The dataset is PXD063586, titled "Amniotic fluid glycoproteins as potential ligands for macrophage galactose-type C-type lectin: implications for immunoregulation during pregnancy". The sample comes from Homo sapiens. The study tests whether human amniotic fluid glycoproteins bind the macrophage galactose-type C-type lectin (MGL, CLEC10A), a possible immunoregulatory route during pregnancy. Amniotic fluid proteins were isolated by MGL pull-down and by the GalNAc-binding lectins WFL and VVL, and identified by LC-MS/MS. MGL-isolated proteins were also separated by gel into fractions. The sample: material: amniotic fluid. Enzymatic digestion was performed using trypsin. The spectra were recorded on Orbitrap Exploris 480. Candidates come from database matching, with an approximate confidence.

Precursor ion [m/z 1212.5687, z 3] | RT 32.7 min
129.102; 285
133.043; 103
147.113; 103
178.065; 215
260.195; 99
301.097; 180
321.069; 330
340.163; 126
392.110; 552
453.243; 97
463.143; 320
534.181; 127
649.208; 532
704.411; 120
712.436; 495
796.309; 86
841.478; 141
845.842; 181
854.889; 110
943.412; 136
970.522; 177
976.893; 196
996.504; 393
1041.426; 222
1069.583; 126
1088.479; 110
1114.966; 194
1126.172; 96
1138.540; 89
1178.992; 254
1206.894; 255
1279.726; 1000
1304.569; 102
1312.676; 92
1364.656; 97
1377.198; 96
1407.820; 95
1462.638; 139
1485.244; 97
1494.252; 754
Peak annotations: 147.11: y(1) | 260.20: y(2) | 712.44: y(6) | 841.48: y(7) | 970.52: y(8) | 1069.58: y(9) | 1279.73: y(11) | 1407.82: y(12) | 704.41: y(12)^2+ | 1312.68: y(21)^2+ | 1377.20: y(22)^2+ | 1494.25: y(24)^2+ | 321.07: b(2) | 392.11: b(3) | 463.14: b(4) | 534.18: b(5) | 649.21: b(6) | 796.31: b(13)^2+ | 845.84: b(14)^2+ | 976.89: b(16)^2+ | 1178.99: b(19)^2+ | 1462.64: b(24)^2+ | 129.10: y(1)-H2O | 1485.24: y(24)-H2O^2+ | 133.04: a(1) | 1206.89: prec-NH3^3+ | 340.16: internal PQN | 453.24: internal PQNL
Peptide call: C(cam)C(cam)AAADPHEC(cam)YAK(cam)VFDEFKPLVEEPQNLIK [favoured, 65%]; alternatively anything else [outside chance, 35%]